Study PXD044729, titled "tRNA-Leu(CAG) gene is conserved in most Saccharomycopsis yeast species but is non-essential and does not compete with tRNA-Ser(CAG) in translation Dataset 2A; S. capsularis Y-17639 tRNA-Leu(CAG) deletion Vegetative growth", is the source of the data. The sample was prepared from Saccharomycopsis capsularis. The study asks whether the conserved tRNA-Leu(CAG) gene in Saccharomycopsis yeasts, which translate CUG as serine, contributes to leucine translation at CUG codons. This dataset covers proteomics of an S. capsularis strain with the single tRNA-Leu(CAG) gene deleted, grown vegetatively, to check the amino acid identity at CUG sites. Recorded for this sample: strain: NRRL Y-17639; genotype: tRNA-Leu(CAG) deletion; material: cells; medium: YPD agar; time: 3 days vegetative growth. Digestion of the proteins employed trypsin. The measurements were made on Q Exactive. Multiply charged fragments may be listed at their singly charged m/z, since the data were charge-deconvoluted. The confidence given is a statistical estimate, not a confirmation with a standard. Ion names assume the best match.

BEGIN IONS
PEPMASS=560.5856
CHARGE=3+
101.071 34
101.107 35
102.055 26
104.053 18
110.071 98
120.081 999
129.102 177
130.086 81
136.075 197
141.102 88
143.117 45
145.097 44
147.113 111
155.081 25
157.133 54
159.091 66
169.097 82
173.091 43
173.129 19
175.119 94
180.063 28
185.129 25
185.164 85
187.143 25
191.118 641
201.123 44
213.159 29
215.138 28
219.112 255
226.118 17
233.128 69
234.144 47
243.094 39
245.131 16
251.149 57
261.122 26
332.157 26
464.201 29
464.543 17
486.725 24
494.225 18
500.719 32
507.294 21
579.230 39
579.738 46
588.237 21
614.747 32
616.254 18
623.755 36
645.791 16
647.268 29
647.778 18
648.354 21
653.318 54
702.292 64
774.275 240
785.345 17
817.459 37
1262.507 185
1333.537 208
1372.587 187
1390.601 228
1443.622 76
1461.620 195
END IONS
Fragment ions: 147.113 -> y1; 234.144 -> y2; 494.225 -> y4; 1390.601 -> y11; 464.201 -> y11+++; 219.112 -> b2; 774.275 -> b7; 129.102 -> y1-H2O; 130.086 -> y1-NH3; 173.091 -> y3-H2O++; 1372.587 -> y11-H2O; 1443.622 -> y12-H2O; 191.118 -> a2; 141.102 -> int. AP-CO; 169.097 -> int. AP; 233.128 -> int. PY-CO; 261.122 -> int. PY; 332.157 -> int. APY; 101.107 -> imm. K; 102.055 -> imm. E; 104.053 -> imm. M; 120.081 -> imm. F; 136.075 -> imm. Y; 159.091 -> imm. W
Proposed peptide: AFAPYADLIWMESK, carrying a calcium ion in place of two protons (+37.947 Da) at an undetermined site
Chance of being right: 90%
From protein: Isocitrate lyase (DASC09_003340, A0AAV5QE71)